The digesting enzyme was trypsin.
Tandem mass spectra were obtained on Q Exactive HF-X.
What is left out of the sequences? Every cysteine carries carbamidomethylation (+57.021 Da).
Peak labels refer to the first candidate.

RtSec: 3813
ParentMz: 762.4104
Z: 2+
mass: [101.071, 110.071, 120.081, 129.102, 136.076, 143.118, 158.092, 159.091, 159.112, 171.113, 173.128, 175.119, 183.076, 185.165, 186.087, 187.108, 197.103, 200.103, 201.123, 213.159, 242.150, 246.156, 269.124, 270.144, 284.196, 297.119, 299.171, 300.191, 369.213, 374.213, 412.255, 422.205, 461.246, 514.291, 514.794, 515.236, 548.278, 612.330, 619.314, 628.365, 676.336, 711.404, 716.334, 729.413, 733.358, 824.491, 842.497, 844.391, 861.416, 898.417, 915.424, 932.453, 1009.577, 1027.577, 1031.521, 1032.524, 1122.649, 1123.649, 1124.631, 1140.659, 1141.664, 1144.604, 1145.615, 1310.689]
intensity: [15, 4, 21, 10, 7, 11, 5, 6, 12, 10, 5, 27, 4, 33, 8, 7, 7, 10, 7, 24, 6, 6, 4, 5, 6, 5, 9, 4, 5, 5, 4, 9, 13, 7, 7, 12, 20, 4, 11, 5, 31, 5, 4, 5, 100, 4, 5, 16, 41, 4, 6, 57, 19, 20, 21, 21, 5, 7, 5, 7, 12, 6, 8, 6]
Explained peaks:
mz,ion
175.12,y1
120.08,F immonium
1009.58,y8
101.07,Q immonium
515.24,b4
136.08,Y immonium
197.10,b2-NH3
159.09,W immonium
1310.69,y10
158.09,y1-NH3
Sequences that fit: {"GRWDGYLFQLLR": "very likely"}
Elemental formula: C72H106N20O17 | Calculated monoisotopic mass: 1522.8045 Da | Mass error: +1.2 ppm | Backbone bonds with an ion: 3 of 11 | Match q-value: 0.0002 | Residues whose order the peaks leave open: G1-R2, W3-D4, G5-L11
Likely interfering peptide: VLSSLQTIQGLLVAQGGASSQAR, 3+, precursor 762.10. Ions: b2 213.16, y2 246.16, b3 300.19, y3 374.21, y4 461.25, y5 548.28, y6 619.31, b6 628.37, y7 676.34, b7 729.41, y8 733.36, b8 842.50, y9 861.42, y10 932.45, b10 1027.58, y11 1031.52, b11 1140.66, y12 1144.60